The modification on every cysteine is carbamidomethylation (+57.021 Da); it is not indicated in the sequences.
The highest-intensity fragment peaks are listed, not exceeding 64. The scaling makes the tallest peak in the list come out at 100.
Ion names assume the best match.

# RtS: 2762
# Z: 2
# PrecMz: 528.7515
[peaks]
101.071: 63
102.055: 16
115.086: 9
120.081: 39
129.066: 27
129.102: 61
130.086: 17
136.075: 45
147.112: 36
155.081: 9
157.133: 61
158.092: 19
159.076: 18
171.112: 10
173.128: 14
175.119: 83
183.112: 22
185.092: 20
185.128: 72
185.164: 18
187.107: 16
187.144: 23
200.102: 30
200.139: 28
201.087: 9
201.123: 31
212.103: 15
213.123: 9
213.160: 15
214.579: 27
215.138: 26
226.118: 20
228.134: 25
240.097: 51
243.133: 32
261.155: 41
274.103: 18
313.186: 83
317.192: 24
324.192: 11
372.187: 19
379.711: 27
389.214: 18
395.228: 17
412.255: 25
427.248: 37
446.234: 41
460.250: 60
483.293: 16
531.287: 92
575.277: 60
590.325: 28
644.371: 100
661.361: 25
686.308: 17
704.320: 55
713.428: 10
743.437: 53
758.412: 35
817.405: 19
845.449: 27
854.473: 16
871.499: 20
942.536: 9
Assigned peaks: y1 = 175.119; y3 = 317.192; y4 = 446.234; y5 = 575.277; y6 = 704.320; y7 = 817.405; b2 = 240.097; y1-NH3 = 158.092; y6-H2O = 686.308; a2 = 212.103; immonium Q = 101.071; immonium E = 102.055
Top hit: (pyro)-QQLEEEAAR
Match confidence: 99%
Modifications: cyclisation to pyroglutamate on the N-terminus
Molecular formula: C43H69N13O18
Calculated monoisotopic mass: 1055.4884 Da
Error: +0.1 ppm
Bond coverage: 6 of 8
Probable co-eluting peptide: LAQVLAAQNK (2+, m/z 528.31): y1 = 147.112; b2 = 185.128; y2 = 261.155; b3 = 313.186; y3 = 389.214; b4 = 412.255; y4 = 460.250; y5 = 531.287; y6 = 644.371; y7 = 743.437; y8 = 871.499; y9 = 942.536

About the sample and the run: Proteins were subjected to digestion with trypsin. Instrument of acquisition: Q Exactive HF.